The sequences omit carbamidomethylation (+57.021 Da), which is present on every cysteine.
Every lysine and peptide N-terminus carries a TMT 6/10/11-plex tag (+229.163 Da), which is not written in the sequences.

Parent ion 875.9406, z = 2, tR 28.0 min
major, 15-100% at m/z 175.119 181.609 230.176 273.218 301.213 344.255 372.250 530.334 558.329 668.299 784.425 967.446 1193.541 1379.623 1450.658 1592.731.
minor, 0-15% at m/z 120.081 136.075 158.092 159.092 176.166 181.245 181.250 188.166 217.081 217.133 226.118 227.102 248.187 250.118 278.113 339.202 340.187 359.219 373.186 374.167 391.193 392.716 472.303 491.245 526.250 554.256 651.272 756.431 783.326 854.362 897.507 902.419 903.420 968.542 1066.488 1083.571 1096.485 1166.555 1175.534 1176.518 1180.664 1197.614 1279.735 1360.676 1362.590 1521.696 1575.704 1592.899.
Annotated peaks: 175.119 (y1), 391.193 (y3), 554.256 (y4), 668.299 (y5), 783.326 (y6), 854.362 (y7), 967.446 (y8), 1096.485 (y9), 1193.541 (y10), 1379.623 (y11), 1450.658 (y12), 372.250 (b2), 558.329 (b3), 784.425 (b5), 897.507 (b6), 968.542 (b7), 1083.571 (b8), 1197.614 (b9), 1360.676 (b10), 158.092 (y1-17), 373.186 (y3-18), 374.167 (y3-17), 651.272 (y5-17), 1175.534 (y10-18), 1176.518 (y10-17), 1362.590 (y11-17), 530.334 (a3), 217.081 (int. SE), 227.102 (int. PE), 250.118 (int. NY-28), 278.113 (int. NY), 340.187 (int. PEI), 526.250 (int. PEIAD), 136.075 (imm(Y)), 159.092 (imm(W))
Proposed peptide: AAWPEIADNYSER [confident]
PTMs: only the fixed ones
Theoretical neutral mass: 1749.8525 Da
Precursor error: +8.1 ppm
Matched intensity: 60%
Bond coverage: 11 of 12
From protein: Cyclopropane-fatty-acyl-phospholipid synthase (cfa, P0A9H7)
Taxon: Escherichia coli
Observed mass: 1749.867 Da

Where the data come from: Sample origin: Escherichia coli. DH5-alpha E. coli grown in LB, lysed, trypsin-digested, TMT-labelled and multiplexed with varying carrier proteome and BSA; analysed on Orbitrap Fusion by data-dependent MS2 or SPS-MS3 with real-time search. Experimental condition: strain: DH5-alpha; material: cell lysate digest; medium: LB broth. Proteins were proteolysed with trypsin. MS instrument: Orbitrap Fusion | fragmentation: HCD.